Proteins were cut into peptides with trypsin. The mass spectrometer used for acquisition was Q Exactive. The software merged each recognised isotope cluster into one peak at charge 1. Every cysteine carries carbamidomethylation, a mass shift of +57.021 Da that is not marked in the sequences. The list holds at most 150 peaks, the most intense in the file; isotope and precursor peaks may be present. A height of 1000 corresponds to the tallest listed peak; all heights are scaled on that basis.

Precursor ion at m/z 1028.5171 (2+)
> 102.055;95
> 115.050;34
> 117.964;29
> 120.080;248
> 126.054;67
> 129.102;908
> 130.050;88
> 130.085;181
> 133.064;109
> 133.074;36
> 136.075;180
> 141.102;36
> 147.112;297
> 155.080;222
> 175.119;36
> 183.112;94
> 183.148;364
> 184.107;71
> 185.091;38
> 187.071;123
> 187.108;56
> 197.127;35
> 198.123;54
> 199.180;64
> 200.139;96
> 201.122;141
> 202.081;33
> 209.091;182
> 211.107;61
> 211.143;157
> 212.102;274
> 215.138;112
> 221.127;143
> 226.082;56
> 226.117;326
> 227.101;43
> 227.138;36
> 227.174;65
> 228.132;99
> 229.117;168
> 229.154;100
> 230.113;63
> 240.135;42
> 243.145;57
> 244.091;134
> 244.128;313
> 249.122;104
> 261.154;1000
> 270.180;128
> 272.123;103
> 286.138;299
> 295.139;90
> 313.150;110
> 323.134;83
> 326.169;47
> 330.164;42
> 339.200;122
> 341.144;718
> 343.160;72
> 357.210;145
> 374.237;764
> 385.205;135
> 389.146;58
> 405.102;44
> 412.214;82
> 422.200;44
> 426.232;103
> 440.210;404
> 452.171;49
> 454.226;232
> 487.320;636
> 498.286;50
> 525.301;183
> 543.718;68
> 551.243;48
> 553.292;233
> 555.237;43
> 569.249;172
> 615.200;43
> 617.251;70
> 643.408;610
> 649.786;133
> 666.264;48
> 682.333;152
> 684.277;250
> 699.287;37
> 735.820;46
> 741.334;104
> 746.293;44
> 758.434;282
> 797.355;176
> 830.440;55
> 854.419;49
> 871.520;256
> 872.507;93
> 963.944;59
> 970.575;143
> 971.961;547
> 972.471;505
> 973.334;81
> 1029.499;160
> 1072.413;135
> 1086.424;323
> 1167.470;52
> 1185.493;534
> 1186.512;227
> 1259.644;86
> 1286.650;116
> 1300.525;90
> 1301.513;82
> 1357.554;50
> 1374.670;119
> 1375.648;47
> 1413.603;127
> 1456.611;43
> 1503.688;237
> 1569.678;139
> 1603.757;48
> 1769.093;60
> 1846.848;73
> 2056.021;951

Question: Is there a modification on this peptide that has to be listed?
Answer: None.

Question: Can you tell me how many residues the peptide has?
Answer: Its length is 19 residues.

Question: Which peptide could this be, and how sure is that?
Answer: IPGGEVEDCEVLDGVILNK
Reliability: confident
Other candidates: n/a

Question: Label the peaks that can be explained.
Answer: y1 147.112, y2 261.154, y3 374.237, y4 487.320, y6 643.408, y7 758.434, y8 871.520, y9 970.575, y11 1259.644, y12 1374.670, y18++ 971.961, b2 211.143, b5 454.226, b6 553.292, b7 682.333, b8 797.355, b10 1086.424, b11 1185.493, b13 1413.603, b15 1569.678, y1-H2O 129.102, y1-NH3 130.085, y2-H2O 243.145, y2-NH3 244.128, y3-NH3 357.210, b11-H2O 1167.470, a2 183.148, a5 426.232, a6 525.301, GG internal 115.050, PG internal 155.080, GE internal 187.071, IL-CO internal 199.180, LN-CO internal 200.139, EV-CO internal 201.122, EV-H2O internal 211.107, PGG internal 212.102, GGE-H2O internal 226.082, IL internal 227.174, LN internal 228.132, EV internal 229.117, GGE internal 244.091, GVI internal 270.180, DGV internal 272.123, GEV internal 286.138, PGGE internal 341.144, GGEV internal 343.160, VLDG internal 385.205, CEV internal 389.146, EDC internal 405.102, PGGEV internal 440.210, PGGEVE internal 569.249, immonium E 102.055, y18++ iso1 972.471

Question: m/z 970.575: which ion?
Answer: The signal at m/z 970.575 corresponds to y9, namely the last 9 residues (VLDGVILNK), charge 1+.